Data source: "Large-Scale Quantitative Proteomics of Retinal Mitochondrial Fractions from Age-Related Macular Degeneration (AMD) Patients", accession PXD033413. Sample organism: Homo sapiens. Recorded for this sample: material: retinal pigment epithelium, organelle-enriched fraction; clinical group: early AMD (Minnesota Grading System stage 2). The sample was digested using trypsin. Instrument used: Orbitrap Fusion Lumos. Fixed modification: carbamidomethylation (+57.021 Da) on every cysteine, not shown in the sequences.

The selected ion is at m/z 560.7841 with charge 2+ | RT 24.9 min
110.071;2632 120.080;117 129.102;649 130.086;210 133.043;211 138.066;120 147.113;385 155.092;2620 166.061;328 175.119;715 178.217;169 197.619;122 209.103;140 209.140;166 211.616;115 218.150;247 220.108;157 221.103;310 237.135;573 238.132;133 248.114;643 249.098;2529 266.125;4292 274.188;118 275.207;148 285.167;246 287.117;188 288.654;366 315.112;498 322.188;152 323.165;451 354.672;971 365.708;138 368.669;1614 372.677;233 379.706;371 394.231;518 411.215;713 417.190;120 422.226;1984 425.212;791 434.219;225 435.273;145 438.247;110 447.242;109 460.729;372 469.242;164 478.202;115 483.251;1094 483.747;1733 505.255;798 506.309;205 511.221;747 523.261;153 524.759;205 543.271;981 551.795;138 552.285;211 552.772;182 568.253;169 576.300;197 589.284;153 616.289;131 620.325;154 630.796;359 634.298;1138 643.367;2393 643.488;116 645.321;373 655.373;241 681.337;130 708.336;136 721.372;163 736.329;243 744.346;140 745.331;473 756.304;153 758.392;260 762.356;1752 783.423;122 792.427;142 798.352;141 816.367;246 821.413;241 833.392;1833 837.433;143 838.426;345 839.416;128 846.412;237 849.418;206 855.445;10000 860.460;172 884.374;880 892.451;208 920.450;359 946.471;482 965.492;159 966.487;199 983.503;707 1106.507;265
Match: HQPDHAFLR (0.99)
PTMs: none | Calculated mass: 1119.5574 Da | Precursor mass error: -3.3 ppm | Bond coverage: 8 of 8 | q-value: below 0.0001 | From protein: Electrogenic sodium bicarbonate cotransporter 4 (SLC4A5, Q9BY07) | Protein positions: 1002-1010 | Measured neutral mass: 1119.554 Da | Order not fixed by the main ion series: none
Fragment assignments:
855.45  y7
266.13  b2
110.07  imm(H)
249.10  b2-NH3
643.37  y5
483.75  y8-NH3^2
483.25  y8-H2O^2
175.12  y1
983.50  y8
248.11  b2-H2O
379.71  y6^2
838.43  y7-NH3
758.39  y6
506.31  y4
966.49  y8-NH3
568.25  int(PDHAF)
965.49  y8-H2O
322.19  y5^2
435.27  y3
837.43  y7-H2O
209.10  int(HA)
238.13  a2
681.34  int(PDHAFL)
417.19  b7^2
120.08  imm(F)
478.20  b4